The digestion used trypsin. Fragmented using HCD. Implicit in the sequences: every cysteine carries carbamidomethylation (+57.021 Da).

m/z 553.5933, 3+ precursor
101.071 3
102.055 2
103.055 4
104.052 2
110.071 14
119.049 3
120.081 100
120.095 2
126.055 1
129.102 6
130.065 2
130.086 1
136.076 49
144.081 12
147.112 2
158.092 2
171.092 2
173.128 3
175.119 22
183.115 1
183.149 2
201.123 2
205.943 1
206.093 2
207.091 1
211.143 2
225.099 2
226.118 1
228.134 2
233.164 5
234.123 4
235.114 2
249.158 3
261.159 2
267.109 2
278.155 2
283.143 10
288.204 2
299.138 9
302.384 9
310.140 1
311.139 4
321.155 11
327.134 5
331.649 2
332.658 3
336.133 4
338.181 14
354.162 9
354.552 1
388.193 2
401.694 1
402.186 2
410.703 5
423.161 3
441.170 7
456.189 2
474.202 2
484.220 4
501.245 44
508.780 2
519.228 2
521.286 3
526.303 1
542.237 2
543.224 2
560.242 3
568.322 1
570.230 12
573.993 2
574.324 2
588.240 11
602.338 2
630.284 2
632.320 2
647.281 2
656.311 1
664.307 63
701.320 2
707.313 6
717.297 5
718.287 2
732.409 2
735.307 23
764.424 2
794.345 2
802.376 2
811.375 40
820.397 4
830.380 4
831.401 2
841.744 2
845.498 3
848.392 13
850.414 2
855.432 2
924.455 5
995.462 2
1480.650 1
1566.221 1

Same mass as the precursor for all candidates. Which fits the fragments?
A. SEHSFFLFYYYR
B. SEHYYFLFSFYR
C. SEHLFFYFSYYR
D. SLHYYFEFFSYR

Chosen: A (SEHSFFLFYYYR). Matched b and y ions per candidate: 12 for A, 2 for B, 5 for C and 9 for D.

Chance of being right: 99%
Fragment annotation: [(102.055, "immonium E"), (110.071, "immonium H"), (120.081, "immonium F"), (136.076, "immonium Y"), (158.092, "y1-NH3"), (175.119, "y1"), (207.091, "int HS-H2O"), (225.099, "int HS"), (233.164, "int FL-CO"), (261.159, "int FL"), (267.109, "int EH"), (283.143, "int FY-CO"), (299.138, "int YY-CO"), (311.139, "int FY"), (321.155, "y2-NH3"), (327.134, "int YY"), (332.658, "y4++"), (336.133, "b3-H2O"), (338.181, "y2"), (423.161, "b4-H2O"), (441.170, "b4"), (474.202, "int FYY"), (484.220, "y3-NH3"), (501.245, "y3"), (519.228, "int HSFF"), (560.242, "a5"), (570.230, "b5-H2O"), (588.240, "b5"), (647.281, "y4-NH3"), (664.307, "y4"), (707.313, "a6"), (717.297, "b6-H2O"), (735.307, "b6"), (794.345, "y5-NH3"), (811.375, "y5"), (820.397, "a7"), (830.380, "b7-H2O"), (848.392, "b7"), (924.455, "y6"), (995.462, "b8")]